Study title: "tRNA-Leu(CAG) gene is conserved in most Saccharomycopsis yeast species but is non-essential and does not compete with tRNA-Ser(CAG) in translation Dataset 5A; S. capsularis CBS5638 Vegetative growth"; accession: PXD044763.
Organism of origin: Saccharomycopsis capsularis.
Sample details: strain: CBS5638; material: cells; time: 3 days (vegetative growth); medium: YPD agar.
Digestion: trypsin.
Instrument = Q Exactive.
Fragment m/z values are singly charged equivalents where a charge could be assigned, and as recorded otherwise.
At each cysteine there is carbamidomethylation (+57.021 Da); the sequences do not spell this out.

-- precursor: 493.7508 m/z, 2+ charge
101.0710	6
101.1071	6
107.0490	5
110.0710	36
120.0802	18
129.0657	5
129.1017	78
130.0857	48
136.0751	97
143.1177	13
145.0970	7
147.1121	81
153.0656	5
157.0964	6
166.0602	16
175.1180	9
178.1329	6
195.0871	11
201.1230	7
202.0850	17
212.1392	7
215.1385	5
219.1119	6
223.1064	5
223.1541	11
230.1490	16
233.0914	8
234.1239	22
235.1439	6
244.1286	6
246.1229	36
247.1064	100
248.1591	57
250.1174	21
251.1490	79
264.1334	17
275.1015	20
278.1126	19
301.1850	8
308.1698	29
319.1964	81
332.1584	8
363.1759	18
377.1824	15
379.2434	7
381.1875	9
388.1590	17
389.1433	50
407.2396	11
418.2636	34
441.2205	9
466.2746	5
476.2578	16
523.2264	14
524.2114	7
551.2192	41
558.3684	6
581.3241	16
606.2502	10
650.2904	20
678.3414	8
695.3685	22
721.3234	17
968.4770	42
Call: QYNYVATK
How sure: 0.99
Formula: C45H67N11O14 | Intensity explained: 56% | Backbone bonds with an ion: 6 of 7 | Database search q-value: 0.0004 | Measured neutral mass: 985.487 Da
Interpreted peaks: 101.0710: a1 | 101.1071: imm(K) | 129.1017: y1-H2O | 130.0857: y1-NH3 | 136.0751: imm(Y) | 147.1121: y1 | 201.1230: y4-NH3²⁺ | 230.1490: y2-H2O | 248.1591: y2 | 250.1174: int(YN-CO) | 264.1334: a2 | 275.1015: b2-NH3 | 278.1126: int(YN) | 301.1850: y3-H2O | 319.1964: y3 | 377.1824: int(NYV) | 388.1590: b3-H2O | 389.1433: b3-NH3 | 418.2636: y4 | 551.2192: b4-H2O | 581.3241: y5 | 650.2904: b5-H2O | 678.3414: y6-NH3 | 695.3685: y6 | 721.3234: b6-H2O